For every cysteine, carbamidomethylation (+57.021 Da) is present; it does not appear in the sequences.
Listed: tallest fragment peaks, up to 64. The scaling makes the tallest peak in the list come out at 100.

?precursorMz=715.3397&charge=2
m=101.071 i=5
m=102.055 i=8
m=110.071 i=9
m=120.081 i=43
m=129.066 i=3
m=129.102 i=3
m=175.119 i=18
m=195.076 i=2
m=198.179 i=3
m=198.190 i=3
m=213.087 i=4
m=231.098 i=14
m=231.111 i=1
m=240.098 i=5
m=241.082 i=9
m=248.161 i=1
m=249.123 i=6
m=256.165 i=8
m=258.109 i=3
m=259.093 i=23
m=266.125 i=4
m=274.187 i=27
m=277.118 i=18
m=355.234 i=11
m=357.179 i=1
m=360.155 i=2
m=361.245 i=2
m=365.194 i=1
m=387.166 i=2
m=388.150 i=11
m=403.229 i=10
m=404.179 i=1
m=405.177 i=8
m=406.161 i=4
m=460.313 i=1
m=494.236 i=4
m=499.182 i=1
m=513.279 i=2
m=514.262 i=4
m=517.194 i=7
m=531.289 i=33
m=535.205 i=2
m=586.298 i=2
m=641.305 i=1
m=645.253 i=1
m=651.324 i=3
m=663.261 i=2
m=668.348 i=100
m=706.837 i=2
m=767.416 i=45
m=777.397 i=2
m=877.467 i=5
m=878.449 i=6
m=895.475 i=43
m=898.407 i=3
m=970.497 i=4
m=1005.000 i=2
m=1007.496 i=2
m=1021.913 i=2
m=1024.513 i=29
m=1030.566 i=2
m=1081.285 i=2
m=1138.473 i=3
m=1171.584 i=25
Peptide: EEFEQVHQEVR (very strong)
PTMs: none
Chemical formula: C61H92N18O22
Precursor error: +1.0 ppm
Intensity explained: 89%
Bond coverage: 9 of 10
From protein: Spectrin beta chain (A0A3Q0KNV9)
Residues: 1464-1474
Organism: Schistosoma mansoni
Order taken from the database: none
Ion assignments: {"y1": 175.119, "y2": 274.187, "y3": 403.229, "y4": 531.289, "y5": 668.348, "y6": 767.416, "y7": 895.475, "y8": 1024.513, "y9": 1171.584, "y9 2+": 586.298, "b2": 259.093, "b3": 406.161, "b4": 535.205, "b5": 663.261, "y4-H2O": 513.279, "y4-NH3": 514.262, "y5-NH3": 651.324, "y7-H2O": 877.467, "y7-NH3": 878.449, "y8-NH3": 1007.496, "b2-H2O": 241.082, "b3-H2O": 388.150, "b4-H2O": 517.194, "b5-H2O": 645.253, "b9-H2O": 1138.473, "a1": 102.055, "a2": 231.098, "int(EQ-H2O)": 240.098, "int(EF-CO)": 249.123, "int(EQ)": 258.109, "int(HQ)": 266.125, "int(EF)": 277.118, "int(EQV)": 357.179, "int(QVH)": 365.194, "int(FEQ-H2O)": 387.166, "int(FEQ)": 405.177, "int(EQVH)": 494.236, "imm(Q)": 101.071, "imm(H)": 110.071, "imm(F)": 120.081}

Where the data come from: organism=Schistosoma mansoni. The sample: material: esophageal fragment; time: adult, 45 days after mouse infection. Digest: trypsin.